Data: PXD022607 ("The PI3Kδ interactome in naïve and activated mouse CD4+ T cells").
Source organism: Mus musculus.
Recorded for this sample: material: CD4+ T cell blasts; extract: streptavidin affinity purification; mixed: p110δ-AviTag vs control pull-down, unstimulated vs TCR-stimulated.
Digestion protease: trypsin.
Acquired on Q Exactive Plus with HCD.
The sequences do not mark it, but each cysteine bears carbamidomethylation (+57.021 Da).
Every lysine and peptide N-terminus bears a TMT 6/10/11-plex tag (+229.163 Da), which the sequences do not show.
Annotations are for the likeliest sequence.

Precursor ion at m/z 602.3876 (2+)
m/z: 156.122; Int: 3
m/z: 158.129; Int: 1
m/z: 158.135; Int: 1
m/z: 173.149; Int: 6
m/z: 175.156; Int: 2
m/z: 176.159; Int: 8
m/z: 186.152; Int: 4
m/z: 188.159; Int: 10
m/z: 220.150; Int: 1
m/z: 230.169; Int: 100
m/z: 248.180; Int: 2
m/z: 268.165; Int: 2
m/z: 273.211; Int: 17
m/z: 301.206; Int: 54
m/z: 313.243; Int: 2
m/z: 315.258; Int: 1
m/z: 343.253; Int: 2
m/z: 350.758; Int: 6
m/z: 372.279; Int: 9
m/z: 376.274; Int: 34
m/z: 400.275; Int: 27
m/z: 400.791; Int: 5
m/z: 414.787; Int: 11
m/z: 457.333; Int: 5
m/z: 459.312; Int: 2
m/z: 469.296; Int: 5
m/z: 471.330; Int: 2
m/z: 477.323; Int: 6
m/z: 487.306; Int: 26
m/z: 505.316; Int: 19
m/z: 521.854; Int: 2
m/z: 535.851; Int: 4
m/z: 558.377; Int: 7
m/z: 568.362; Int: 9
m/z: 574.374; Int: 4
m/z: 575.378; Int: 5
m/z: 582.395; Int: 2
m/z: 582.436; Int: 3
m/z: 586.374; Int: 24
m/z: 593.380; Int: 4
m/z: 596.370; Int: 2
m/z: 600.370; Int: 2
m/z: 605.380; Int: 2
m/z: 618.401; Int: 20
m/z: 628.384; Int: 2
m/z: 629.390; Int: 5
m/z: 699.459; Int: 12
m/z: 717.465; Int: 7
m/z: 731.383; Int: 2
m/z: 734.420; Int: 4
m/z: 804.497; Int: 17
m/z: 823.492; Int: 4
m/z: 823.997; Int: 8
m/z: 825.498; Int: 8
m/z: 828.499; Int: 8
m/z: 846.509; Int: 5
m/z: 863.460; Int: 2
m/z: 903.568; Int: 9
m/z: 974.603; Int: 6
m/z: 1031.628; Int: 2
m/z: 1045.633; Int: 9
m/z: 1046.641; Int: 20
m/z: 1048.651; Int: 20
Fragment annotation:
m/z 230.169: tag ion
m/z 273.211: a1
m/z 301.206: b1
m/z 372.279: a2
m/z 376.274: y1
m/z 400.275: b2
m/z 459.312: a3
m/z 469.296: b3-H2O
m/z 487.306: b3
m/z 505.316: y2
m/z 558.377: a4
m/z 568.362: b4-H2O
m/z 586.374: b4
m/z 593.380: prec-H2O++
m/z 618.401: y3
m/z 699.459: b5
m/z 717.465: y4
m/z 804.497: y5
m/z 828.499: b6
m/z 903.568: y6
Possible peptides:
* AVSVIEK, 0.99
Theoretical neutral mass: 1202.7640 Da
Precursor neutral mass: 1202.761 Da
Stretches of unproven order: none